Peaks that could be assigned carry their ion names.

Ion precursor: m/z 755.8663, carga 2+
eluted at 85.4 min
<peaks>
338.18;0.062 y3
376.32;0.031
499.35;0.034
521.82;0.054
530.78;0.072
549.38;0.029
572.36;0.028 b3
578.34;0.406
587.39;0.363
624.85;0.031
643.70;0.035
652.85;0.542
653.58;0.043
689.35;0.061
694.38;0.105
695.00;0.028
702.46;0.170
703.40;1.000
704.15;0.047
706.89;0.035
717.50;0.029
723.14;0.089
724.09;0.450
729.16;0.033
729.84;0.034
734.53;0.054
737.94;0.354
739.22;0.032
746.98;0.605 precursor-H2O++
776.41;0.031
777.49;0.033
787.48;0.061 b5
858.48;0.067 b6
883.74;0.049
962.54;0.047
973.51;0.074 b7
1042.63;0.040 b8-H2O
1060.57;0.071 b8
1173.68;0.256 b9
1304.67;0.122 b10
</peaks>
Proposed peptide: [+229.1629]-DLNSQADSLMTS - near certain
PTMs: a TMT 6/10/11-plex tag on the N-terminus
Formula: C58[13C]4H104N15[15N]O25S
Intensity explained: 24%
Bond coverage: 7 of 11
Measured neutral mass: 1509.718 Da
Residues whose order the peaks leave open: D1-N3, S4-Q5, T11-S12

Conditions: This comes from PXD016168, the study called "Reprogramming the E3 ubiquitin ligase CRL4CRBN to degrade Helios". Taxonomy: Homo sapiens. Sample conditions: run type: fraction series; strain: Jurkat; material: cells; health: T-cell acute lymphoblastic leukemia cell line; time: 4 hours; tmt channels: vehicle (DMSO) x3, ALV1 1 µM, ALV2 1 µM; fraction: 22. Enzyme used for proteolysis: trypsin. The measurements used Orbitrap Fusion Lumos as the mass spectrometer and CID for fragmentation. Expect fragment mass errors of up to 0.5 m/z.